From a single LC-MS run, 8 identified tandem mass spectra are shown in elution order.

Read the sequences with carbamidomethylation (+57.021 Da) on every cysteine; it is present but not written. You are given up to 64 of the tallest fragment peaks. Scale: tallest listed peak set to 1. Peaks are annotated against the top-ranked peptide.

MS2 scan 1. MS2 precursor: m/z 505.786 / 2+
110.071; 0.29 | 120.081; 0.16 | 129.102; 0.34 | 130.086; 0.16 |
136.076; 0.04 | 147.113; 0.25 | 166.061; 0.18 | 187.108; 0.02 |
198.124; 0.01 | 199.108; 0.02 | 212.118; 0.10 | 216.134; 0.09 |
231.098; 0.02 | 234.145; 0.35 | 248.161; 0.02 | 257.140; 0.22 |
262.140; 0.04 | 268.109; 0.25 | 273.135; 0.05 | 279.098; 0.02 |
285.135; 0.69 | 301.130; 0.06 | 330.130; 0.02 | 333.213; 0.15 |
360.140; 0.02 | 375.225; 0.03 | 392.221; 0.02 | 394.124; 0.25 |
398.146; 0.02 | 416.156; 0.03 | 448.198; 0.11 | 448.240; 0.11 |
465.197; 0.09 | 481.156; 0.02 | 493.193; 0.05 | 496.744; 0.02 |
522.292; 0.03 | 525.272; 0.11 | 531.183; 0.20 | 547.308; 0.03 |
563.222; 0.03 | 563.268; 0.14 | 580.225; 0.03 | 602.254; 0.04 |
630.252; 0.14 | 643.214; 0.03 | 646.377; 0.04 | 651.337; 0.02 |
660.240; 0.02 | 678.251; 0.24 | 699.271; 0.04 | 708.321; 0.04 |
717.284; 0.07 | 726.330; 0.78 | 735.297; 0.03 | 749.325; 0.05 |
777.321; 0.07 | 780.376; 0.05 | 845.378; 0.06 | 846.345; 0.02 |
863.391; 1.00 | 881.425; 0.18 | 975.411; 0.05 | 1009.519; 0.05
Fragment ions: 147.113 (y1); 248.161 (y2); 547.308 (y5); 646.377 (y6); 392.221 (y7^2); 130.086 (y1-17); 129.102 (a2); 110.071 (Imm-H)
Putative IDs: {"GVAHVGLETK": "fairly high, 90%"}
Mods: none
Molecular formula: C44H75N13O14
Calculated monoisotopic mass: 1009.5556 Da
Explained intensity: 15%
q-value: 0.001
Probable second peptide in the scan: FHYDDVSK/2 at m/z 505.73, with 234.145 (y2); 285.135 (b2); 333.213 (y3); 448.198 (b3); 448.240 (y4); 563.222 (b4); 563.268 (y5); 678.251 (b5); 726.330 (y6); 777.321 (b6); 863.391 (y7)

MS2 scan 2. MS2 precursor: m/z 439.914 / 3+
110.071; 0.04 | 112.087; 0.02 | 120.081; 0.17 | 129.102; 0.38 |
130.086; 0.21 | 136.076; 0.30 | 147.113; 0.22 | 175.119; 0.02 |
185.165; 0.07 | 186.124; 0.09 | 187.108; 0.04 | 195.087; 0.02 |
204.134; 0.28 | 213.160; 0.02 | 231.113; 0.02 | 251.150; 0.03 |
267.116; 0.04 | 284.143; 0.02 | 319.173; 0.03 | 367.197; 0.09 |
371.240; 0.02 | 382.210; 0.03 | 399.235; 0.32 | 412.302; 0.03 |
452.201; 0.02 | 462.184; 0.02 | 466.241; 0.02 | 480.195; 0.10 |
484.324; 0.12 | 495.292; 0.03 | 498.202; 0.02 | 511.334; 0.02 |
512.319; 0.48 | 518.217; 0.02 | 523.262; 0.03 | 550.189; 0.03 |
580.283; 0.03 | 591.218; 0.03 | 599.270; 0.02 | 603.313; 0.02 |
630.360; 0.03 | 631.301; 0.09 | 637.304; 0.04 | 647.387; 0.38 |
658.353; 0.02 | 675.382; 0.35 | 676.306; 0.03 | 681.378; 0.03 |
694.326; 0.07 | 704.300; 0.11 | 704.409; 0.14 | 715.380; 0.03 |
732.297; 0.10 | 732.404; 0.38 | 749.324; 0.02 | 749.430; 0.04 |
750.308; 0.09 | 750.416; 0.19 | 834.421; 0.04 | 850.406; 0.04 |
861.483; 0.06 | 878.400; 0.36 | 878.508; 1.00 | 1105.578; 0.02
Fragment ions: 147.113 (y1); 204.134 (y2); 834.421 (y8); 1105.578 (y11); 213.160 (b2); 749.430 (b8); 129.102 (y1-18); 130.086 (y1-17); 186.124 (y2-18); 187.108 (y2-17); 185.165 (a2); 110.071 (Imm-H)
Putative IDs: {"IVLGTAGHIDHGK": "fairly high, 90%"}
Mods: none
Molecular formula: C58H96N18O17
Calculated monoisotopic mass: 1316.7201 Da
Explained intensity: 20%
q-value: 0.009
Probable second peptide in the scan: RIEIYGK/2 at m/z 439.76, with 367.197 (y3); 399.235 (b3); 512.319 (b4); 675.382 (b5); 732.404 (b6)

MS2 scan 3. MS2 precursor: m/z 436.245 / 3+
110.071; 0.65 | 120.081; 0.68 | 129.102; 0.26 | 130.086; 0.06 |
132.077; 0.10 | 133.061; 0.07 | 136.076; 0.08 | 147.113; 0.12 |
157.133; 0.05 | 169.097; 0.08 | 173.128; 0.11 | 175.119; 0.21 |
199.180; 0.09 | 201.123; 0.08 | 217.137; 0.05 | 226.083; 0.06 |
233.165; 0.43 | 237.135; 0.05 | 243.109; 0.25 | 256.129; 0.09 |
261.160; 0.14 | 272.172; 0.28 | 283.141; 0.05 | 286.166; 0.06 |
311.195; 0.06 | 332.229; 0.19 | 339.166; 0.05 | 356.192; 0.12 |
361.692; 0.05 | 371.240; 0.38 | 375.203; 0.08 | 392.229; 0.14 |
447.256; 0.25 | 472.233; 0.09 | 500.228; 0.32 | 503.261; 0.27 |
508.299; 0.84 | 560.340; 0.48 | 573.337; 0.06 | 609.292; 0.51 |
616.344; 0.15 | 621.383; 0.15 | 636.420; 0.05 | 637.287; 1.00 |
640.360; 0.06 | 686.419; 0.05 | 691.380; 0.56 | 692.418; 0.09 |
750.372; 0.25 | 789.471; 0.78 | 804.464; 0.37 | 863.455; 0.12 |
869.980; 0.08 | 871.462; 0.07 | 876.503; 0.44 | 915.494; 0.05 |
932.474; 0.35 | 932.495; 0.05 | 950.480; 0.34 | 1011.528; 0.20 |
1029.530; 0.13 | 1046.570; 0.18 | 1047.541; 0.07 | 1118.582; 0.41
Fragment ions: 147.113 (y1); 332.229 (y3); 447.256 (y4); 560.340 (y5); 691.380 (y6); 804.464 (y7); 1046.570 (y9); 261.160 (b2); 375.203 (b3); 503.261 (b4); 616.344 (b5); 129.102 (y1-18); 130.086 (y1-17); 915.494 (y8-17); 1029.530 (y9-17); 233.165 (a2); 356.192 (internal INQ); 120.081 (Imm-F)
Putative IDs: {"FINQIMLDGKK": "high, 99%"}
Mods: none
Molecular formula: C59H99N15O16S
Calculated monoisotopic mass: 1305.7115 Da
Explained intensity: 32%
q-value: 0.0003
Probable second peptide in the scan: DRPMHILSPAIHVPR/4 at m/z 435.49, with 175.119 (y1); 272.172 (y2); 371.240 (y3); 500.228 (b4); 508.299 (y4); 621.383 (y5); 637.287 (b5); 692.418 (y6); 750.372 (b6); 789.471 (y7); 863.455 (b7); 876.503 (y8); 1047.541 (b9); 1118.582 (b10)

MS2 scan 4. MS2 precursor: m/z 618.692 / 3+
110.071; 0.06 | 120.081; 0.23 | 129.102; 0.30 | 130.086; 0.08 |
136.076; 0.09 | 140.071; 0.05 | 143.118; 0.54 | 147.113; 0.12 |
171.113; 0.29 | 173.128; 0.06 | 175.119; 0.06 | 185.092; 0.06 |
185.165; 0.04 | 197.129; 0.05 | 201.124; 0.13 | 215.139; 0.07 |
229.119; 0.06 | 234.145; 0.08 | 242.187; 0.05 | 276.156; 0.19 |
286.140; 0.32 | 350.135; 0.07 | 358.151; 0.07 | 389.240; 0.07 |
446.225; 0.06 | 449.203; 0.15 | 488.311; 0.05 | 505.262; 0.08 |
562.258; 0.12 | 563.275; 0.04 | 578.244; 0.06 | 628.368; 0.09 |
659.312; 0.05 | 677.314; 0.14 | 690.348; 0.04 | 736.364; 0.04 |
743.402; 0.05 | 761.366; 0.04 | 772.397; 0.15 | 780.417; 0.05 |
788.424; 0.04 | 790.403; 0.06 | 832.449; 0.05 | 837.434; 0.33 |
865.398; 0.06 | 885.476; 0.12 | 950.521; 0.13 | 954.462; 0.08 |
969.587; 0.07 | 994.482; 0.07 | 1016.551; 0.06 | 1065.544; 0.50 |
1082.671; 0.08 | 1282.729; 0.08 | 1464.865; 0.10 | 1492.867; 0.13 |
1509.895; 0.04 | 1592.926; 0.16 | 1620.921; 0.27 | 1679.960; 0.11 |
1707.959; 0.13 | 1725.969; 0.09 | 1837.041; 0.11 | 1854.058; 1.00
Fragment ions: 147.113 (y1); 234.145 (y2); 969.587 (y8); 1082.671 (y9); 562.258 (b4); 659.312 (b5); 772.397 (b6); 885.476 (b7); 1282.729 (b10); 1492.867 (b12); 1620.921 (b13); 1707.959 (b14); 129.102 (y1-18); 130.086 (y1-17); 1679.960 (y14-18); 1464.865 (a12); 1592.926 (a13); 1854.058 (prec); 120.081 (Imm-F)
Putative IDs: {"RFEEPILQIRPLQSK": "high, 99%"}
Mods: none
Molecular formula: C84H140N24O23
Calculated monoisotopic mass: 1853.0523 Da
Explained intensity: 41%
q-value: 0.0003

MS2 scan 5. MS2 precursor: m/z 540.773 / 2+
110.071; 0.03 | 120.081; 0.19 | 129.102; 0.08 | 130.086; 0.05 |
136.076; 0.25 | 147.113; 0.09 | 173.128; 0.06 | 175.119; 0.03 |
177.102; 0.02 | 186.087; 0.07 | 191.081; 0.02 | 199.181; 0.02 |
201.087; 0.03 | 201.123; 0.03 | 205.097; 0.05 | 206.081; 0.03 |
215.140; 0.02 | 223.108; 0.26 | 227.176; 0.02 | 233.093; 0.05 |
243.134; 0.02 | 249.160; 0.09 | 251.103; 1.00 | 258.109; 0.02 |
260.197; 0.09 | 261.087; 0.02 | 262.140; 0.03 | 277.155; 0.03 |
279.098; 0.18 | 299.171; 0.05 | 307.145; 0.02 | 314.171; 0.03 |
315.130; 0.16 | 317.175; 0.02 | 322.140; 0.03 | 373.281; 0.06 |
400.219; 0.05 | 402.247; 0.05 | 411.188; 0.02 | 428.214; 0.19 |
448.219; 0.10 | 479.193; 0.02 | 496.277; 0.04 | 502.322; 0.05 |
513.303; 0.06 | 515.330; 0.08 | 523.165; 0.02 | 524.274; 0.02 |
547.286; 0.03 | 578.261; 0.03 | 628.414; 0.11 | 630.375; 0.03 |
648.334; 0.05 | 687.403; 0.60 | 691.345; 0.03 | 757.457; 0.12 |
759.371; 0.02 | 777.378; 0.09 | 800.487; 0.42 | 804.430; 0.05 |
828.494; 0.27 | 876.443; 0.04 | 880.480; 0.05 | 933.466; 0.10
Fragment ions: 147.113 (y1); 262.140 (y2); 448.219 (y3); 547.286 (y4); 648.334 (y5); 777.378 (y6); 876.443 (y7); 933.466 (y8); 205.097 (b2); 129.102 (y1-18); 130.086 (y1-17); 759.371 (y6-18); 177.102 (a2); 120.081 (Imm-F)
Putative IDs: {"FGVETVWDK": "fairly high, 90%"}
Mods: none
Molecular formula: C51H73N11O15
Calculated monoisotopic mass: 1079.5288 Da
Explained intensity: 16%
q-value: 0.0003

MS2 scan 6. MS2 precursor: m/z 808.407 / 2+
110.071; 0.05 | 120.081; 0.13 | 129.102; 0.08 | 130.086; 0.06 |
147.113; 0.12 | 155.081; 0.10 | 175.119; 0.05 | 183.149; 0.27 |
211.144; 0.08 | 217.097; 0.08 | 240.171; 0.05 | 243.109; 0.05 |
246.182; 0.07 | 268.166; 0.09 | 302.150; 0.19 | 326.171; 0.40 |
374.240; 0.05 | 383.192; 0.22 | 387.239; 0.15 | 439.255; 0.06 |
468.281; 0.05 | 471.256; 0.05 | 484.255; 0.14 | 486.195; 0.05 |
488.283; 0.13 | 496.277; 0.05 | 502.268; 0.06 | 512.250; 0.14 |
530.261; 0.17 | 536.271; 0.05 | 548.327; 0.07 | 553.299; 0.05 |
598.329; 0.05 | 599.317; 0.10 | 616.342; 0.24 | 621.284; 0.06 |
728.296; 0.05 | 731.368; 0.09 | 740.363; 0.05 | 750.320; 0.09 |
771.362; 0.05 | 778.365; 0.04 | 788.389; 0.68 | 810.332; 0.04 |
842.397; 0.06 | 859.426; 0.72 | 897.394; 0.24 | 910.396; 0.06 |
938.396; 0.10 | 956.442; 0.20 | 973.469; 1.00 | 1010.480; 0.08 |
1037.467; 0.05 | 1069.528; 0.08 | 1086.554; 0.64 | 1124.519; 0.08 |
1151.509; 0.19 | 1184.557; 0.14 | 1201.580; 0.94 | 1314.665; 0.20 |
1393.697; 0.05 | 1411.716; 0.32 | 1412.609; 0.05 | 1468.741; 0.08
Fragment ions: 147.113 (y1); 246.182 (y2); 374.240 (y3); 488.283 (y4); 616.342 (y5); 731.368 (y6); 788.389 (y7); 859.426 (y8); 973.469 (y9); 1086.554 (y10); 1201.580 (y11); 1314.665 (y12); 1411.716 (y13); 1468.741 (y14); 302.150 (b3); 530.261 (b5); 129.102 (y1-18); 130.086 (y1-17); 471.256 (y4-17); 599.317 (y5-17); 771.362 (y7-17); 842.397 (y8-17); 956.442 (y9-17); 1069.528 (y10-17); 1184.557 (y11-17); 1393.697 (y13-18); 512.250 (b5-18); 740.363 (b7-17); 502.268 (a5); 155.081 (internal GP); 183.149 (internal PL-28); 211.144 (internal PL); 243.109 (internal QN); 268.166 (internal GPL); 326.171 (internal PLD); 383.192 (internal GPLD); 439.255 (internal PLDL); 486.195 (internal DQNQ); 553.299 (internal PLDLN); 120.081 (Imm-F)
Putative IDs: {"FGPLDLNAGDQNQVK": "high, 99%"}
Mods: none
Molecular formula: C70H110N20O24
Calculated monoisotopic mass: 1614.8002 Da
Explained intensity: 81%
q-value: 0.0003
Probable second peptide in the scan: VAEHFGHCVNFNIFETEESR/3 at m/z 808.03, with 175.119 (y1); 621.284 (y5); 778.365 (b7); 897.394 (y7); 938.396 (b8); 1010.480 (y8); 1037.467 (b9); 1124.519 (y9); 1151.509 (b10); 1412.609 (b12)

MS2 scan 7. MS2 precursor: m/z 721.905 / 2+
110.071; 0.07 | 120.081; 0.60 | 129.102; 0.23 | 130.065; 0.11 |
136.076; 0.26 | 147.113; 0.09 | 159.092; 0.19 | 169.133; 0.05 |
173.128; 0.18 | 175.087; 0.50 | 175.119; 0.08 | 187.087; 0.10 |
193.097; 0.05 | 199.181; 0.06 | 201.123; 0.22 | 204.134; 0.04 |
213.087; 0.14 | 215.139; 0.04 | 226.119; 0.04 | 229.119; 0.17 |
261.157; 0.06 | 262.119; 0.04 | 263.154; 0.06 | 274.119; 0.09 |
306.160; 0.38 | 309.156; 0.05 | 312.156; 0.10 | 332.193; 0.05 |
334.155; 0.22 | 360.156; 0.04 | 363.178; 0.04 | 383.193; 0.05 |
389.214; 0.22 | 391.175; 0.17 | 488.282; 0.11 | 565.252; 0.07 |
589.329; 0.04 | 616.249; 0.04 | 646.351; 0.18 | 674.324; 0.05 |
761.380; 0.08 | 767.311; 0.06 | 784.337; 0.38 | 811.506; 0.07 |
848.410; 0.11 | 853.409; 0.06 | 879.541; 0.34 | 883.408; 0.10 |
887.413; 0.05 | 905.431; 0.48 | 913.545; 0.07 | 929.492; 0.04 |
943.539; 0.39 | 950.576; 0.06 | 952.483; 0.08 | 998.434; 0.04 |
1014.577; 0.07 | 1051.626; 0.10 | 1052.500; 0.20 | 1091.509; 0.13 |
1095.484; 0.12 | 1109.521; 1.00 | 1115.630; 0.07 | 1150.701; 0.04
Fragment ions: 175.119 (y1); 943.539 (y8); 1014.577 (y9); 1115.630 (y10); 229.119 (b2); 879.541 (y8-64); 950.576 (y9-64); 1051.626 (y10-64); 1150.701 (y11-64); 201.123 (a2)
Putative IDs: {"VEVTAPLQGM(ox)ILR": "fairly high, 90%"}
Mods: oxidation on M10
Molecular formula: C63H111N17O19S
Calculated monoisotopic mass: 1441.7963 Da
Explained intensity: 16%
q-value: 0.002
Probable second peptide in the scan: FWGFGSDGTVGANK/2 at m/z 721.84, with 147.113 (y1); 261.157 (y2); 332.193 (y3); 334.155 (b2); 389.214 (y4); 391.175 (b3); 488.282 (y5); 589.329 (y6); 646.351 (y7); 761.380 (y8); 848.410 (y9); 905.431 (y10); 1052.500 (y11); 1109.521 (y12)

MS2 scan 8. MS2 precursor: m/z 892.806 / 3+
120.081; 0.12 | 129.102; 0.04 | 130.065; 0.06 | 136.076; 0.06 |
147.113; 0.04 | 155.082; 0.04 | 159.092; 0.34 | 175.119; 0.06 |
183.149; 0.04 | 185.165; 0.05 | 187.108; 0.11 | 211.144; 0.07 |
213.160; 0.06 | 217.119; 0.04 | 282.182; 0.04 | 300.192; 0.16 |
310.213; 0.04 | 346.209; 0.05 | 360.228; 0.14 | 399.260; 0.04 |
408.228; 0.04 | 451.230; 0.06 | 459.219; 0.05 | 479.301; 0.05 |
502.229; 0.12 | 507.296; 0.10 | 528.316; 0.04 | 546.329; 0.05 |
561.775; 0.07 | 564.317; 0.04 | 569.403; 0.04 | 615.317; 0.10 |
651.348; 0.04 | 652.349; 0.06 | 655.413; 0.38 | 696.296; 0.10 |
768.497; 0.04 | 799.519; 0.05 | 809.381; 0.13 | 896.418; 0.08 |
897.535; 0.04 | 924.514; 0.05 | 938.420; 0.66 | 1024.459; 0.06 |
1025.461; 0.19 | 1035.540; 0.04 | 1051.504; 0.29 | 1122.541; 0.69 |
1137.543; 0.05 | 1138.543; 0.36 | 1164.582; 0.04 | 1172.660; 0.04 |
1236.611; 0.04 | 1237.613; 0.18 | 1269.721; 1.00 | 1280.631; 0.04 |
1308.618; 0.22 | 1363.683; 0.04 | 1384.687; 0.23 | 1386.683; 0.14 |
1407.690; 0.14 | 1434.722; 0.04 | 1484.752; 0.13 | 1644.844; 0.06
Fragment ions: 147.113 (y1); 346.209 (y3); 655.413 (y6); 768.497 (y7); 897.535 (y8); 1172.660 (y11); 1269.721 (y12); 696.296 (b7); 809.381 (b8); 938.420 (b9); 1051.504 (b10); 1122.541 (b11); 561.775 (b11^2); 1308.618 (b12); 1407.690 (b13); 129.102 (y1-18); 1280.631 (a12); 155.082 (internal PG); 183.149 (internal IP-28); 185.165 (internal LV-28); 211.144 (internal IP); 213.160 (internal LV); 310.213 (internal PLV); 502.229 (internal PGAFE); 615.317 (internal PGAFEI); 120.081 (Imm-F); 159.092 (Imm-W)
Putative IDs: {"HGVAESDIEIAWVPGAFEIPLVAQK": "high, 99%"}
Mods: none
Molecular formula: C124H190N30O36
Calculated monoisotopic mass: 2675.3959 Da
Explained intensity: 62%
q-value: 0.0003
Probable second peptide in the scan: SVIVFVLEEDYEAIR/2 at m/z 891.47, with 175.119 (y1); 187.108 (b2); 300.192 (b3); 399.260 (b4); 546.329 (b5); 651.348 (y5); 1024.459 (y8); 1137.543 (y9); 1236.611 (y10)

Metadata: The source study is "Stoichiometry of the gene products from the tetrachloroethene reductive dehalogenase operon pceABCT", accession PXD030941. Sonication lysis, ultracentrifugation into soluble and membrane fractions, RapiGest, reduction/alkylation, Trypsin/LysC digestion, C18 stage tip; nanoLC C18 150 min gradient on Orbitrap Exploris 480, DDA top10 HCD. The digestion used trypsin. The mass spectrometer was Orbitrap Exploris 480.